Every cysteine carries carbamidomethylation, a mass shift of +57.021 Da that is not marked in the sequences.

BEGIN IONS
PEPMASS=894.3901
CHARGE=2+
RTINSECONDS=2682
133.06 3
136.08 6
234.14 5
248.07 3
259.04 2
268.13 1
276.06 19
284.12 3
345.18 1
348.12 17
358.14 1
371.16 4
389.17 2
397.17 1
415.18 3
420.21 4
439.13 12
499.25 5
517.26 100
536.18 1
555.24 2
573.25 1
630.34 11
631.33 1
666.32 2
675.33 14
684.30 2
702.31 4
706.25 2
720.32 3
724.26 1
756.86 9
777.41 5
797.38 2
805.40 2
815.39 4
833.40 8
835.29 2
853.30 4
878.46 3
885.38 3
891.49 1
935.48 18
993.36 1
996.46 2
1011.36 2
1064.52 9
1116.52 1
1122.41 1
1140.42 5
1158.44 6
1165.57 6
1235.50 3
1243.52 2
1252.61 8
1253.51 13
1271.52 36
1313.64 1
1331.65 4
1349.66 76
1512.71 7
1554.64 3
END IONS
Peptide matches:
1) DCYPSTEGTFIPGESK (confidence 99%)
Formula: C77H114N18O29S
Share of listed intensity explained: 87%
Cleavages seen: 12 of 15
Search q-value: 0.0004
Measured neutral mass: 1786.766 Da
Order not fixed by the main ion series: D1-C2, G13-E14, S15-K16
Marked peaks: y5 at 517.26, y13 at 1349.66, b11 at 1271.52, b2 at 276.06, y9 at 935.48, y13(2+) at 675.33, b11-H2O at 1253.51, b3 at 439.13, y6 at 630.34, y14(2+) at 756.86, y10 at 1064.52, y12 at 1252.61, y14 at 1512.71, y11 at 1165.57, imm. Y at 136.08, b10 at 1158.44, y7 at 777.41, y5-H2O at 499.25, y2 at 234.14, b10-H2O at 1140.42, b7 at 853.30, y13-H2O at 1331.65, y4 at 420.21, PGES internal at 371.16, y8 at 878.46, PGE internal at 284.12, PSTE internal at 415.18, a2 at 248.07, precursor-H2O(2+) at 885.38, b14 at 1554.64, b7-H2O at 835.29, TEGT internal at 389.17, b9 at 1011.36, a11 at 1243.52, b6-H2O at 706.25, y13-H2O(2+) at 666.32, b4 at 536.18, b6 at 724.26, PSTEGT internal at 573.25, b9-H2O at 993.36, y3-H2O at 345.18

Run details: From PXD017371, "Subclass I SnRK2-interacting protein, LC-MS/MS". Sample organism: Arabidopsis thaliana. Experimental condition: material: seedlings, GFP immunoprecipitate; extract: anti-GFP co-immunoprecipitation. Digestion: trypsin. Data acquired on TripleTOF 5600.